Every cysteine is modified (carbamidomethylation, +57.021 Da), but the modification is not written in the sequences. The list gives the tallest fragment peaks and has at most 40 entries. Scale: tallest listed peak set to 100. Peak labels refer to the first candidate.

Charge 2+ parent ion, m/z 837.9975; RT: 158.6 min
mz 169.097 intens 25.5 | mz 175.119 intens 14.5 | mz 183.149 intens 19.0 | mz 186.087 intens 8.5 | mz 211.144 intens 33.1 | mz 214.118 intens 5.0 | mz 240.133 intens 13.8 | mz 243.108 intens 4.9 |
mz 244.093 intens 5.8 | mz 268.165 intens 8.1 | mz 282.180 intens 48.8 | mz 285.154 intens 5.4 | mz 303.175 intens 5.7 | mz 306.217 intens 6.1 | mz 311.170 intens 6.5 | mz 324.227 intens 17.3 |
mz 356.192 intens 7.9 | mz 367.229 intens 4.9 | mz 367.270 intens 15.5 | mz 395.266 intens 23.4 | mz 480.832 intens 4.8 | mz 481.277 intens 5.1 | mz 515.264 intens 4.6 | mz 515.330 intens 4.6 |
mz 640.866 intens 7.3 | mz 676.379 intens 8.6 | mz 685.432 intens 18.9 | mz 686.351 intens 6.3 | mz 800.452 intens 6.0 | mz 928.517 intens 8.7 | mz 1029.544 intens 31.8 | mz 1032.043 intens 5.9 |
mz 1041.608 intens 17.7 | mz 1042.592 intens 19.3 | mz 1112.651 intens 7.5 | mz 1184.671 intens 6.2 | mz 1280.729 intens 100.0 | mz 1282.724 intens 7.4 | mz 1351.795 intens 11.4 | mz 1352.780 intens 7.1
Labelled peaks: [(169.097, "AP internal"), (175.119, "y1"), (183.149, "a2"), (211.144, "b2"), (240.133, "APA internal"), (244.093, "QD internal"), (282.180, "PLA internal"), (303.175, "y2"), (306.217, "b3-H2O"), (311.170, "APAA internal"), (324.227, "b3"), (367.270, "a4"), (395.266, "b4"), (481.277, "PAALQ internal"), (515.330, "y4"), (640.866, "y12 2+"), (676.379, "y13 2+"), (685.432, "y6"), (800.452, "y7"), (928.517, "y8"), (1041.608, "y9"), (1112.651, "y10"), (1280.729, "y12")]
Candidates, best first:
1) LPLAPAALQDAVLVQR (99%)
Modifications: none
Elemental formula: C76H131N21O21
Calculated mass: 1673.9828 Da
Precursor error: -1.4 ppm
Cleavages seen: 11 of 15
From protein: Probable major facilitator superfamily (MFS) transporter (PA4233, Q9HWG1)
Location: 403-418
Taxon: Pseudomonas aeruginosa
Precursor neutral mass: 1673.980 Da
Stretches of unproven order: L1-P2, P5-A6, A11-V12, L13-V14

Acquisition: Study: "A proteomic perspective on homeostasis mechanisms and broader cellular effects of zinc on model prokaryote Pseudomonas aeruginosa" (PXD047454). The biological source of the sample is Pseudomonas aeruginosa PAO1. Sample details: material: cells; medium: M9 minimal medium; time: 16 h (mid-log phase). Proteins were proteolysed with trypsin. Spectra were acquired on Q Exactive.